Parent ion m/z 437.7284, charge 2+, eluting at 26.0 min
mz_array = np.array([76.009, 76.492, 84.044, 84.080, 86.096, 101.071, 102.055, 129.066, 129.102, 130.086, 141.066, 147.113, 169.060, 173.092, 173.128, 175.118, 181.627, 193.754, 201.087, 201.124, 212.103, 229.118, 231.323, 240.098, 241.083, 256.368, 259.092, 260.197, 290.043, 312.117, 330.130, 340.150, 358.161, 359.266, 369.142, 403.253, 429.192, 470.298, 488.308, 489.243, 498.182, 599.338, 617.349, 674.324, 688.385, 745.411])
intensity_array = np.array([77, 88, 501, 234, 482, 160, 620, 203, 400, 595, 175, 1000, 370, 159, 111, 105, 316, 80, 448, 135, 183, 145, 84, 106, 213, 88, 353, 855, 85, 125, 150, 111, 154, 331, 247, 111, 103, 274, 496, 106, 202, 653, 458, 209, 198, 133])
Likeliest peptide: EGAEEVLK
Posterior probability: 99%
Formula: C37H63N9O15
Calculated monoisotopic mass: 873.4444 Da
Precursor error: -2.4 ppm
Intensity explained: 85%
Bonds covered: 7 of 7
Residues whose order the peaks leave open: none
Annotated peaks:
ion	m/z
imm(E-H2O)	84.044
imm(K-NH3)	84.080
imm(L/I)	86.096
GA-CO internal	101.071
a1	102.055
GA internal	129.066
y1-H2O	129.102
y1-NH3	130.086
y1	147.113
b2-H2O	169.060
AE-CO internal	173.092
AE internal	201.087
EV-CO internal	201.124
EV internal	229.118
b3-H2O	240.098
EE-H2O internal	241.083
EE internal	259.092
y2	260.197
AEE-H2O internal	312.117
AEE internal	330.130
EEV-H2O internal	340.150
EEV internal	358.161
y3	359.266
b4-H2O	369.142
y4-H2O	470.298
y4	488.308
b5-H2O	498.182
y5-H2O	599.338
y5	617.349
y6	688.385
y7	745.411

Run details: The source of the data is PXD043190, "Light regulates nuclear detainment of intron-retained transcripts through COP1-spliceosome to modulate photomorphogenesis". Sample source (organism): Arabidopsis thaliana. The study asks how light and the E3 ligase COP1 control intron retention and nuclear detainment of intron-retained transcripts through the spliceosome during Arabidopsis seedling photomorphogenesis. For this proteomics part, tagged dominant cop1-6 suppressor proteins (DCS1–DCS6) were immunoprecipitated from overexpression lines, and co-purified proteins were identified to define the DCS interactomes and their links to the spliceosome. Enzyme used for proteolysis: trypsin. Fragmentation by HCD; spectra measured on Orbitrap Fusion.